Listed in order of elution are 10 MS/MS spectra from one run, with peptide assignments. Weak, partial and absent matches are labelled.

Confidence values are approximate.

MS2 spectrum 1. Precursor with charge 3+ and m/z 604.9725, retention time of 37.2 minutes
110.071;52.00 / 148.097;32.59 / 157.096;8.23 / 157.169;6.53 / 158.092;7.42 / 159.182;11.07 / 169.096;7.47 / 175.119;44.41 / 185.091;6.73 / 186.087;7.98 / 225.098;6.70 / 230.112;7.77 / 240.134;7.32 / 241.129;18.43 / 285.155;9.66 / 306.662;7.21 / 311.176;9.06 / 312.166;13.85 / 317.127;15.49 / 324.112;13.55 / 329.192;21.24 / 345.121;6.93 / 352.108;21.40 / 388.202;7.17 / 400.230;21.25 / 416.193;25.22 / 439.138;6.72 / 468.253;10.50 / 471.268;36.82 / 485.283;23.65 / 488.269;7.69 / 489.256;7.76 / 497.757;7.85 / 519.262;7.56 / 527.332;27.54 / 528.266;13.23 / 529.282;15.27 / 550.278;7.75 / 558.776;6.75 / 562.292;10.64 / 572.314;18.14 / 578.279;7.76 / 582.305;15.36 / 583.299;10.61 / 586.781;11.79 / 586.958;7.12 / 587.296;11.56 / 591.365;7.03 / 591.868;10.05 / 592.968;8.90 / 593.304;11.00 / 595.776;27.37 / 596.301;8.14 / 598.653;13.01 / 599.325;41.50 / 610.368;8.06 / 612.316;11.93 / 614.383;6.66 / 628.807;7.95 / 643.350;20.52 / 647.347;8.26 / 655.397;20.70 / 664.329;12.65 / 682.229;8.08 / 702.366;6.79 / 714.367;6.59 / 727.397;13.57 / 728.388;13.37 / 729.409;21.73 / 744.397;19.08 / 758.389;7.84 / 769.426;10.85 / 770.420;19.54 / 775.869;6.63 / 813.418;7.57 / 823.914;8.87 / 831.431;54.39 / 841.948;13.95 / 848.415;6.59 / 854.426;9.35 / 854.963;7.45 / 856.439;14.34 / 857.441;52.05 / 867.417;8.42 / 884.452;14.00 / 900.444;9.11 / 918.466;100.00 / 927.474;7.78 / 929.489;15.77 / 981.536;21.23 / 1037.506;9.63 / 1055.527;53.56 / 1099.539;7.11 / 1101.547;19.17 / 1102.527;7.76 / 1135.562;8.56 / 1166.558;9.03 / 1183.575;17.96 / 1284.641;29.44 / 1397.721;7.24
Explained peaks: 175.119: y1, 485.283: y4, 572.314: y5, 643.350: y6, 744.397: y7, 831.431: y8, 918.466: y9, 1055.527: y10, 528.266: y10++, 1183.575: y11, 1284.641: y12, 1397.721: y13, 157.096: b2, 285.155: b4, 416.193: b5, 529.282: b6, 758.389: b8, 158.092: y1-NH3, 468.253: y4-NH3, 813.418: y8-H2O, 900.444: y9-H2O, 1037.506: y10-H2O, 519.262: y10-H2O++, 1166.558: y11-NH3, 583.299: y11-H2O++, 848.415: y17-H2O++, 612.316: b7-H2O, 388.202: a5, 186.087: internal GAG, 317.127: internal GAGM, 110.071: imm(H)
Best candidate: [+28.0313]-AGAGMITQHSSTASPVNR (fairly high)

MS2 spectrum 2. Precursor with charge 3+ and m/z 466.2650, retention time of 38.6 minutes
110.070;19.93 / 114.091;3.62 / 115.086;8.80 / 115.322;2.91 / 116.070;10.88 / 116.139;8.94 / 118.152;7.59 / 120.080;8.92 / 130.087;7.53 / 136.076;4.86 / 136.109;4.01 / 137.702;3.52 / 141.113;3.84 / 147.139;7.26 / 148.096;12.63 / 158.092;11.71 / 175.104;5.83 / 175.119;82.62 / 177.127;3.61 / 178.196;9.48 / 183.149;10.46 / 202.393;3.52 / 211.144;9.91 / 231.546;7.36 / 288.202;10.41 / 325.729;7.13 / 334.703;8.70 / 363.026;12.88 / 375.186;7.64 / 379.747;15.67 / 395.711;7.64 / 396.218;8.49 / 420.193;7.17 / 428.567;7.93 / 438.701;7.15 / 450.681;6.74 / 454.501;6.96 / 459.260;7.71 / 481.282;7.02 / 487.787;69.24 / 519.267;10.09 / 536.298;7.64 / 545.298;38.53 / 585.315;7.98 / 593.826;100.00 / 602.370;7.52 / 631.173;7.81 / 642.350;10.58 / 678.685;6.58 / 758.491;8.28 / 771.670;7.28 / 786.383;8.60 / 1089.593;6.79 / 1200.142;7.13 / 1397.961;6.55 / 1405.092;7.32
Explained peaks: 175.119: y1, 288.202: y2, 602.370: y5, 758.491: y6, 379.747: y6++, 487.787: y8++, 1089.593: y9, 545.298: y9++, 593.826: y10++, 396.218: y10+++, 642.350: y11++, 428.567: y11+++, 211.144: b2, 158.092: y1-NH3, 536.298: y9-H2O++, 585.315: y10-NH3++, 183.149: a2
Best candidate: IPPDSEK[+28.0313]SNLIR (fairly high)

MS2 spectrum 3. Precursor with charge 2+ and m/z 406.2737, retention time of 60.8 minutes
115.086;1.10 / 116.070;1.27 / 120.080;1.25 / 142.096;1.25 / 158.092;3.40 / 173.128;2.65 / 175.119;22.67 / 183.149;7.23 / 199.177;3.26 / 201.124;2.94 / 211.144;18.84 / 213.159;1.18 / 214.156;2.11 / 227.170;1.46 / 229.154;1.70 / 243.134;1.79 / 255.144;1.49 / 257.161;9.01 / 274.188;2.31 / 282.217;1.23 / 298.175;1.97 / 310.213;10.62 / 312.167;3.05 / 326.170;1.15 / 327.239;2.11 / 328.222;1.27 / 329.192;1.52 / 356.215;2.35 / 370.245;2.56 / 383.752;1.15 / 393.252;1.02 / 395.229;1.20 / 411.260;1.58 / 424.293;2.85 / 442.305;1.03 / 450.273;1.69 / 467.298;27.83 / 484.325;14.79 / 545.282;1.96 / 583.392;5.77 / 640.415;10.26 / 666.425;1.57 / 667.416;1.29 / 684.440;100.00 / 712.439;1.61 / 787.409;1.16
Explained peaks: 175.119: y1, 274.188: y2, 484.325: y4, 583.392: y5, 684.440: y6, 229.154: b2, 328.222: b3, 158.092: y1-NH3, 257.161: y2-NH3, 370.245: y3-NH3, 467.298: y4-NH3, 666.425: y6-H2O, 667.416: y6-NH3, 211.144: b2-H2O, 310.213: b3-H2O, 173.128: internal TV-CO, 201.124: internal TV, 213.159: internal LV, 298.175: internal TVP, 411.260: internal TVPL
Best candidate: [+28.0313]-VTVPLVR (fairly high)

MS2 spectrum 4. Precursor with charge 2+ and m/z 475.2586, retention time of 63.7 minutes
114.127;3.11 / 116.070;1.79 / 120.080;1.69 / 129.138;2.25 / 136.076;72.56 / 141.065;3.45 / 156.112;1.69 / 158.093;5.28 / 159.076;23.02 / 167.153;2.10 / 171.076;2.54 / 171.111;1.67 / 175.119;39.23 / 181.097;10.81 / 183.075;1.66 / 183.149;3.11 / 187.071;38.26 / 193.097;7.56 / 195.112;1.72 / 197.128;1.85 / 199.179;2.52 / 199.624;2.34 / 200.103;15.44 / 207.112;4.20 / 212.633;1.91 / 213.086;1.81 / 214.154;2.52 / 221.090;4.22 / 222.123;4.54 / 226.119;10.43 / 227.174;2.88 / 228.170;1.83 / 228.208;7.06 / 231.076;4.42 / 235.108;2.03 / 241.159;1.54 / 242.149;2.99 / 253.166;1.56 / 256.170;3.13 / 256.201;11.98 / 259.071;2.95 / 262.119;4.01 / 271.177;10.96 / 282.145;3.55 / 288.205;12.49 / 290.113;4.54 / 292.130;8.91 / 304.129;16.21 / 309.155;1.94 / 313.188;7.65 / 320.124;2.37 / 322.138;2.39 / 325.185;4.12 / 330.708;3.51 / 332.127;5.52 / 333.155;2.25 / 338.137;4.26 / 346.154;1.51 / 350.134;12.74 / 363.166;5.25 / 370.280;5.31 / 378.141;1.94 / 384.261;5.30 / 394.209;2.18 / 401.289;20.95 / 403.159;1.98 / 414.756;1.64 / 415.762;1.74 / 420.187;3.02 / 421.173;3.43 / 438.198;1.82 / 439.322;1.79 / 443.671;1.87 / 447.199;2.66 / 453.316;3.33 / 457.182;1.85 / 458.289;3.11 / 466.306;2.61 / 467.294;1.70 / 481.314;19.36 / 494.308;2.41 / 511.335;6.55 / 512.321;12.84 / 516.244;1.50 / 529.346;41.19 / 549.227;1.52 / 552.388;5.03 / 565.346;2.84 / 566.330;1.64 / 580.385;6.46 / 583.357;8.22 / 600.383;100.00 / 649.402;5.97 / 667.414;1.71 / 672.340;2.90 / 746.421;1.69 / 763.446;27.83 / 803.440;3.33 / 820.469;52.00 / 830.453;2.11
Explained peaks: none made
Best candidate: unidentified

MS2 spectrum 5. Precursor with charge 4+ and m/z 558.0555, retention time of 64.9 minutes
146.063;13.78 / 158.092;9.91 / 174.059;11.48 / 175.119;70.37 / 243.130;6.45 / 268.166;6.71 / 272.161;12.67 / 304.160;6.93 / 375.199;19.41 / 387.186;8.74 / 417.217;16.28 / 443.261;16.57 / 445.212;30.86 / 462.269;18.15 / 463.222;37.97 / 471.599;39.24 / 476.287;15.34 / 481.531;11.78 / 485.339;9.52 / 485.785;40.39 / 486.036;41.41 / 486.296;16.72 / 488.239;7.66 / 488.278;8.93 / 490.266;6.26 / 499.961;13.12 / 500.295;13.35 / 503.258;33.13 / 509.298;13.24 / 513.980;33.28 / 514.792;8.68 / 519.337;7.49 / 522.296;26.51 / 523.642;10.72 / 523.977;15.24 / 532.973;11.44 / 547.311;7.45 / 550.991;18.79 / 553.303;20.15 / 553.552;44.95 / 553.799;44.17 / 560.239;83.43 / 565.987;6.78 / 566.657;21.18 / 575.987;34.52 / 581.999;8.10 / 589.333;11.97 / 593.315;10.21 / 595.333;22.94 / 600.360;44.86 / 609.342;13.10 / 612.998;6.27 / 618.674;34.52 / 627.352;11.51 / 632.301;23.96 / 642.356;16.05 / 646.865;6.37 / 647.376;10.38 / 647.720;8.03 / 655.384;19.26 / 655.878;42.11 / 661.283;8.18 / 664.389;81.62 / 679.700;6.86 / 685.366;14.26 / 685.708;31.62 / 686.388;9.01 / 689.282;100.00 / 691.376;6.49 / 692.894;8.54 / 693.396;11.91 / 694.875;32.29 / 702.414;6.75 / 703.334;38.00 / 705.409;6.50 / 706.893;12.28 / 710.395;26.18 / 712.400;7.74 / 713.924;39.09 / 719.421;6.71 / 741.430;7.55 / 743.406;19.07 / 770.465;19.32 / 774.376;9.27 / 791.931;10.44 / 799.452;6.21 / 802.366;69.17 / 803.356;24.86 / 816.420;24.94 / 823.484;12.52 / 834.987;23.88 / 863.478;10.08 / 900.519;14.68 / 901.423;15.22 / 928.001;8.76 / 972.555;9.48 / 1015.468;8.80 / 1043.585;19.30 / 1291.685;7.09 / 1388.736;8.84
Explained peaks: none made
Best candidate: unknown

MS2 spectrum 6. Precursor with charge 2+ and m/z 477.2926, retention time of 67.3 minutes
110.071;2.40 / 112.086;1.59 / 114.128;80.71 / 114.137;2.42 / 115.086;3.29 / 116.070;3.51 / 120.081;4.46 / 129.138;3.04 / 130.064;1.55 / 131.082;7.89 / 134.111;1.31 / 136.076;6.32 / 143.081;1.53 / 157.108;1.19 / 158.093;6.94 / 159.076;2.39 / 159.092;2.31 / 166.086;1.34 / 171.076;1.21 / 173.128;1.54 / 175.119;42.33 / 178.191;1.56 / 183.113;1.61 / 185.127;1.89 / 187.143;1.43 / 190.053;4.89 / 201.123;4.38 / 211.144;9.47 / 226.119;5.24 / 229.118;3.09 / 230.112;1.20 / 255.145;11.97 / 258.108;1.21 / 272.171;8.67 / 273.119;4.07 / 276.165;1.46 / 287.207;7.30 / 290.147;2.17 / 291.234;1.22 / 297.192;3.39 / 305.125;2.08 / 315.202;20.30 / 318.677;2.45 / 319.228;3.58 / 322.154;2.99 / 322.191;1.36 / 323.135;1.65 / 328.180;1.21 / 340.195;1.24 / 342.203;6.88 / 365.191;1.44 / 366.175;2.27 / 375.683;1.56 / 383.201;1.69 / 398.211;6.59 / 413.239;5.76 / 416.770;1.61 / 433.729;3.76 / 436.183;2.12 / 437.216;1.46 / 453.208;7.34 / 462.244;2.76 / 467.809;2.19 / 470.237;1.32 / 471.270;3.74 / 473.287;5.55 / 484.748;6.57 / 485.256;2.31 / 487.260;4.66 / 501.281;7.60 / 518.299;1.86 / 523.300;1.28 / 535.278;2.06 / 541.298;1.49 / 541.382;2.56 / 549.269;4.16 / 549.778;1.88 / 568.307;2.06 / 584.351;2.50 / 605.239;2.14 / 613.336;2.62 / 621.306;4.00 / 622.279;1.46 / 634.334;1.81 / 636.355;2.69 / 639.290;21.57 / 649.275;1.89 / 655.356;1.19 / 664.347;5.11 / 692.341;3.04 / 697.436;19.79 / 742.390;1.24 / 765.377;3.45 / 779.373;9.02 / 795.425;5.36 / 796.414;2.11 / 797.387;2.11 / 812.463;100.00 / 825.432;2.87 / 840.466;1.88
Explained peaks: 175.119: y1, 272.171: y2, 471.270: y4, 584.351: y5, 697.436: y6, 812.463: y7, 157.108: y1-H2O, 158.093: y1-NH3, 255.145: y2-NH3, 383.201: y3-NH3, 114.128: a1, 185.127: internal LA, 201.123: internal DL-CO, 226.119: internal QP, 229.118: internal DL, 342.203: internal DLL, 413.239: internal DLLA, 112.086: imm(R-NH3)
Best candidate: [+28.0313]-IDLLAQPR (fairly high)

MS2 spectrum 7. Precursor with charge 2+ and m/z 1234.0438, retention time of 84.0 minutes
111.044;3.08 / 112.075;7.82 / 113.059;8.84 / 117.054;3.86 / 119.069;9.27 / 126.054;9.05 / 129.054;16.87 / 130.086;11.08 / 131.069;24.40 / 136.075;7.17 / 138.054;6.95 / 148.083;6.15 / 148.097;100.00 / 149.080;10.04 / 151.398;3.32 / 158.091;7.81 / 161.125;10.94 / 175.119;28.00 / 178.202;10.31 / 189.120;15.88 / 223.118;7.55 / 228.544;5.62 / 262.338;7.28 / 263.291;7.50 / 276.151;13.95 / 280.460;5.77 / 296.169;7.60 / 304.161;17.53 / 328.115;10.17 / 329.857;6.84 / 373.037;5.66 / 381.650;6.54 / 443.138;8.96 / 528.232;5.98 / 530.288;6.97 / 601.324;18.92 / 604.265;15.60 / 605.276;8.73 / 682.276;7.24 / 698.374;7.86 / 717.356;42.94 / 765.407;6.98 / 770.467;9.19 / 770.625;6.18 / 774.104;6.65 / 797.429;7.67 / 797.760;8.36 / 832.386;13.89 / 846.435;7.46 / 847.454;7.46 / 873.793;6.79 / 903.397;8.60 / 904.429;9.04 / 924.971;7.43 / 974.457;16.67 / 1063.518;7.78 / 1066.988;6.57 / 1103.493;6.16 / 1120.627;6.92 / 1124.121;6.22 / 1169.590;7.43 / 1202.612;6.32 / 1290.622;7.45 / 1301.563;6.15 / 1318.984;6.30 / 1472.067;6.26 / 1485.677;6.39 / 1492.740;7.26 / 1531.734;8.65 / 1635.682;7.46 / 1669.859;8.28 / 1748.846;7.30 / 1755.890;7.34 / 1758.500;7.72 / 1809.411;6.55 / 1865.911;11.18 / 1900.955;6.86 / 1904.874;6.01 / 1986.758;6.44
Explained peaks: 175.119: y1, 304.161: y2, 604.265: y5, 717.356: y6, 832.386: y7, 974.457: y9, 1103.493: y10, 605.276: b6, 1635.682: b16, 158.091: y1-NH3, 328.115: internal PDD, 443.138: internal PDDD
Best candidate: [+32.0564]-SASPDDDLGSSNWEAADLGNEER (low)

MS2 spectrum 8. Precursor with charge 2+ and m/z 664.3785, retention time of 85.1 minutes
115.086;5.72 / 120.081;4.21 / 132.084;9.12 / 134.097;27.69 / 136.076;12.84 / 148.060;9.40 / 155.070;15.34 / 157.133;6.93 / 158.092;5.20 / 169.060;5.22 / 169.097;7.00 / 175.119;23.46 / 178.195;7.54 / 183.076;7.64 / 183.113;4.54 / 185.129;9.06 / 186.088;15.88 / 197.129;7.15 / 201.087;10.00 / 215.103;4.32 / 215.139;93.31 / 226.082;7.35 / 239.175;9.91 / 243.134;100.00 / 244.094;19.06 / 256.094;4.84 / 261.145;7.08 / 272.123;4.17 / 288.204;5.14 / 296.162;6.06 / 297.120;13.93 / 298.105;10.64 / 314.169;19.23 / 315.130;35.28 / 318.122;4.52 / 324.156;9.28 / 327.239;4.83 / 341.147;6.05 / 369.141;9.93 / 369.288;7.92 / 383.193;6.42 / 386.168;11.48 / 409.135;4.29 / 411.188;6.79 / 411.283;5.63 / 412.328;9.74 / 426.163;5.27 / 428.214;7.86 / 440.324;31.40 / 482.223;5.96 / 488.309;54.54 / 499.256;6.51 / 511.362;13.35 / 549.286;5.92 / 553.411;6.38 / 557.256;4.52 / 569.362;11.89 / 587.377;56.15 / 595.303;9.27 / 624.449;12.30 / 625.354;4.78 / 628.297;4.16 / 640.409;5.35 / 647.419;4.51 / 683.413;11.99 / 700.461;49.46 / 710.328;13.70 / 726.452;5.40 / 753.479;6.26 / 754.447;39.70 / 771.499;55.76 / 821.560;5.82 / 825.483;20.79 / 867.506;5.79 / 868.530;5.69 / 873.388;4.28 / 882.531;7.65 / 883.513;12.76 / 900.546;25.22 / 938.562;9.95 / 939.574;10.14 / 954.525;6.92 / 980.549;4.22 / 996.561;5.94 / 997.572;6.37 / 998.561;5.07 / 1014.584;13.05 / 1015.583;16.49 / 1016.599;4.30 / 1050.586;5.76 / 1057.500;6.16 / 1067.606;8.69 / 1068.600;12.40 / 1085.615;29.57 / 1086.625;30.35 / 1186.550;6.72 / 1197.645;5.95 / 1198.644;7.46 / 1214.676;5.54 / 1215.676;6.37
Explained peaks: 148.060: y1, 261.145: y2, 488.309: y4, 587.377: y5, 700.461: y6, 771.499: y7, 900.546: y8, 1014.584: y9, 1085.615: y10, 1214.676: y11, 243.134: b2, 314.169: b3, 428.214: b4, 557.256: b5, 628.297: b6, 996.561: b9, 1067.606: b10, 569.362: y5-H2O, 753.479: y7-H2O, 882.531: y8-H2O, 883.513: y8-NH3, 1068.600: y10-NH3, 1197.645: y11-NH3, 296.162: b3-H2O, 411.188: b4-NH3, 1050.586: b10-NH3, 215.139: a2, 157.133: internal AL-CO, 158.092: internal AN-CO, 183.076: internal EA-H2O, 185.129: internal AL, 186.088: internal AN, 201.087: internal EA, 226.082: internal NE-H2O, 244.094: internal NE, 297.120: internal EAN-H2O, 315.130: internal EAN, 327.239: internal VK[+28.0313]A, 369.288: internal LVK[+28.0313], 386.168: internal ANEA, 440.324: internal ALVK[+28.0313], 997.572: b9 isotope, 1015.583: y9 isotope, 1086.625: y10 isotope, 1198.644: y11-NH3 isotope, 1215.676: y11 isotope
Best candidate: IEANEALVK[+28.0313]ALE (fairly high)

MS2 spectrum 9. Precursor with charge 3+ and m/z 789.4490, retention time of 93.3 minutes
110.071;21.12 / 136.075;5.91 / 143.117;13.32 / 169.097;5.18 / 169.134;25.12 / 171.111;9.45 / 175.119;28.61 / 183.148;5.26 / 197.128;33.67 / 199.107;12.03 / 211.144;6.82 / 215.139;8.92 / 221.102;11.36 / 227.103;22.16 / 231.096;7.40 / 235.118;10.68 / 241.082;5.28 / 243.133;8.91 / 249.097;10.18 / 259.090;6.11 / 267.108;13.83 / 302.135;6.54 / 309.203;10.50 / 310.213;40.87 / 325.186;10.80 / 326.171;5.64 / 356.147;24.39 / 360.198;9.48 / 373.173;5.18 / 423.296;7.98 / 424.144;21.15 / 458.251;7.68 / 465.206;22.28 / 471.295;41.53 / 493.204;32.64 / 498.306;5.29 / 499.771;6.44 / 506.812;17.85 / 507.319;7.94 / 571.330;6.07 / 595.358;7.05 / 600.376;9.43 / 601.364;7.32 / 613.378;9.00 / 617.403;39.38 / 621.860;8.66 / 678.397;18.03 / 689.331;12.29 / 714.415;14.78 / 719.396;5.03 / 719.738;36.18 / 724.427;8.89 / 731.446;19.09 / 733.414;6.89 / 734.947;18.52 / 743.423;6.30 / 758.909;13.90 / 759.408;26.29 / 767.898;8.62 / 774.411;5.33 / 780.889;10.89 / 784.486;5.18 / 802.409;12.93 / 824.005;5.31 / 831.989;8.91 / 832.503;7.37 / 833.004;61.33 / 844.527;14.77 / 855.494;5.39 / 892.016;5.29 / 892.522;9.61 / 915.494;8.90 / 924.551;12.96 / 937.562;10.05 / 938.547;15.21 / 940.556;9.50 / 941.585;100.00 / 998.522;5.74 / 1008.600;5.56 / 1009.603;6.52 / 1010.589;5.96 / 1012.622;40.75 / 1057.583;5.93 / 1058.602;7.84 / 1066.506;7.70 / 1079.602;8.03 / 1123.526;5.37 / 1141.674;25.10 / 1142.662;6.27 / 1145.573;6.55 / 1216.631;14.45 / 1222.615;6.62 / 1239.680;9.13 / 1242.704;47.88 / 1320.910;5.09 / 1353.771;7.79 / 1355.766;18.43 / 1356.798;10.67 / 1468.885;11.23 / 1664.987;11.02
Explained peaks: none made
Best candidate: unknown

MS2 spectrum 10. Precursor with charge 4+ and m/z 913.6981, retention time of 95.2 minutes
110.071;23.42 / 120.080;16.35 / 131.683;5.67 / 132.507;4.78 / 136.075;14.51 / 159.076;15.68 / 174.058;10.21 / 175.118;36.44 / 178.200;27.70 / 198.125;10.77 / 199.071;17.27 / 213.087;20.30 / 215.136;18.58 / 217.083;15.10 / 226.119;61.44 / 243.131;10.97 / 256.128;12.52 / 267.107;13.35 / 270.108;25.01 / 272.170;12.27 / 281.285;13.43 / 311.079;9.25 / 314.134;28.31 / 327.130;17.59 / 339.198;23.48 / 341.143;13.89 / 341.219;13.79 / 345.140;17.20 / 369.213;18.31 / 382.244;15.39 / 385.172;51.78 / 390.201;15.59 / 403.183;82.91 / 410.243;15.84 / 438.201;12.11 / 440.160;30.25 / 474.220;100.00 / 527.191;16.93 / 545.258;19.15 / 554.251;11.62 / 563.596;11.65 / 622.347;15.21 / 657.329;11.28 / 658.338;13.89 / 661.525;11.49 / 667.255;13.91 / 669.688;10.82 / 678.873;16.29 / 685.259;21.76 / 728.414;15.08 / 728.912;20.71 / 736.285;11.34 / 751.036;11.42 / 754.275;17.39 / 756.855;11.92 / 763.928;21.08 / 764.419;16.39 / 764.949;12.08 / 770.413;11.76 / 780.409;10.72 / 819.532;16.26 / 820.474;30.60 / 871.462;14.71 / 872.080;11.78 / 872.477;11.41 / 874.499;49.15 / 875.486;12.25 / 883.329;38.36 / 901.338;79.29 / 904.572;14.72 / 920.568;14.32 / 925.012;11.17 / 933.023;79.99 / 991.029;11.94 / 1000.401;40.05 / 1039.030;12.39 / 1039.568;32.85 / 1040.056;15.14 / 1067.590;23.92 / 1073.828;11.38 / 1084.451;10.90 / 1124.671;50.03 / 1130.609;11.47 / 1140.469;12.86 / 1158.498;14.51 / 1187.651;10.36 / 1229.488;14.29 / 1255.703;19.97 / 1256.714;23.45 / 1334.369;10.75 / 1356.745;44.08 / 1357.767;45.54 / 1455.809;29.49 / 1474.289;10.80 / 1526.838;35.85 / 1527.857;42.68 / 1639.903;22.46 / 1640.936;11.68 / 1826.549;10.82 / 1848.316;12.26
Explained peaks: 175.118: y1, 819.532: y7, 920.568: y8, 1124.671: y10, 1255.703: y11, 1356.745: y12, 678.873: y12++, 1455.809: y13, 728.414: y13++, 1526.838: y14, 763.928: y14++, 1639.903: y15, 820.474: y15++, 933.023: y17++, 622.347: y17+++, 1067.590: y20++, 875.486: y16-H2O++, 226.119: internal AGP, 270.108: internal GPD, 341.143: internal DPQ, 345.140: internal TGAD, 438.201: internal PDPQ, 110.071: imm(H), 120.080: imm(F), 728.912: y13++ isotope, 1256.714: y11 isotope
Best candidate: [+28.0313]-M[+15.9949]EHSGTSEVTGADTAGPDPQLAVTMGFTGFGK[+28.0313]K[+28.0313]AR (low)

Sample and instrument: The biological source of the sample is Mus musculus. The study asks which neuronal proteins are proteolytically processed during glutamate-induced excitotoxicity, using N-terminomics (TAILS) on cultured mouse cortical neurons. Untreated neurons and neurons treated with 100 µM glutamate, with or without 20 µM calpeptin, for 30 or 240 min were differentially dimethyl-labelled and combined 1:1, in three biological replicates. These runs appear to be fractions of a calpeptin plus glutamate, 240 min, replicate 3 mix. Conditions of this sample: strain: C57BL/6; material: primary cortical neurons (embryonic, 7 days in vitro); medium: neurobasal medium with B27; extract: N-terminal peptide enrichment (TAILS); fraction: fraction 1. Protein cleavage by trypsin. How were the spectra acquired? On LTQ Orbitrap, using HCD.